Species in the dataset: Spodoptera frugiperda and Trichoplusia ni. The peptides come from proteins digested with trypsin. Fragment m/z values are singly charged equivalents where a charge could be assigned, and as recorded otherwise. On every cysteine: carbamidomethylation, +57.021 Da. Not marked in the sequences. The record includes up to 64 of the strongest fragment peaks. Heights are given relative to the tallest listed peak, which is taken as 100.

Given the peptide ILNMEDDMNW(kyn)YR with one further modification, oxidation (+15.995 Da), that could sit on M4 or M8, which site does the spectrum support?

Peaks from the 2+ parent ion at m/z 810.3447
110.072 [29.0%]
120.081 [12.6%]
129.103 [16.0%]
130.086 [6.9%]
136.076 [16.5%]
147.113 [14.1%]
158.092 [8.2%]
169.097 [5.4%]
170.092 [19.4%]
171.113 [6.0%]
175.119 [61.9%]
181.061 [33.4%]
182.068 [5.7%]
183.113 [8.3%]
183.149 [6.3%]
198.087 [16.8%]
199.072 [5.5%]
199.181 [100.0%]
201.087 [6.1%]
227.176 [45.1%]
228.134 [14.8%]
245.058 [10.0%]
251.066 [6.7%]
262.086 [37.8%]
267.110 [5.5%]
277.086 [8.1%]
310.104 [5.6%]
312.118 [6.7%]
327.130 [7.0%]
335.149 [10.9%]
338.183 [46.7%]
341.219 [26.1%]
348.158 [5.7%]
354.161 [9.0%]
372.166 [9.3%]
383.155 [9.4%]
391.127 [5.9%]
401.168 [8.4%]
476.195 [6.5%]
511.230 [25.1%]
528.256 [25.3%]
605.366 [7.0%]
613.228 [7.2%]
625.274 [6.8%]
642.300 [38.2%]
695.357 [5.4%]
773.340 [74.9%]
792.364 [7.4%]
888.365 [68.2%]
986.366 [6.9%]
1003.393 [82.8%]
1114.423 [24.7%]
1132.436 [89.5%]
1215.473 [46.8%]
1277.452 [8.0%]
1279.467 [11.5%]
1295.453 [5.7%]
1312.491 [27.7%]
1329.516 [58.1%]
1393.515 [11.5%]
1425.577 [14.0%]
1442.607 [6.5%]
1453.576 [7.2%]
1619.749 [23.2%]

M4, not M8, is consistent with y5 at 773.340, y7 at 1003.393 and y8 at 1132.436. M4 carries the modification: ILNM(ox)EDDMNW(kyn)YR.

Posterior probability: 0.90
Fragment annotation: 199.181 is a2, 1132.436 is y8, 1003.393 is y7, 773.340 is y5, 888.365 is y6, 175.119 is y1, 1329.516 is y10-CH4SO, 1215.473 is y9-CH4SO, 338.183 is y2, 227.176 is b2, 642.300 is y4, 262.086 is internal NM(ox), 341.219 is b3, 528.256 is y3, 511.230 is y3-NH3, 1114.423 is y8-H2O, 136.076 is Imm-Y, 228.134 is internal LN, 1393.515 is y10, 1279.467 is y9, 158.092 is y1-NH3, 277.086 is internal M(ox)E, 986.366 is y7-NH3, 625.274 is y4-NH3, 1442.607 is y11-CH4SO, 391.127 is internal NM(ox)E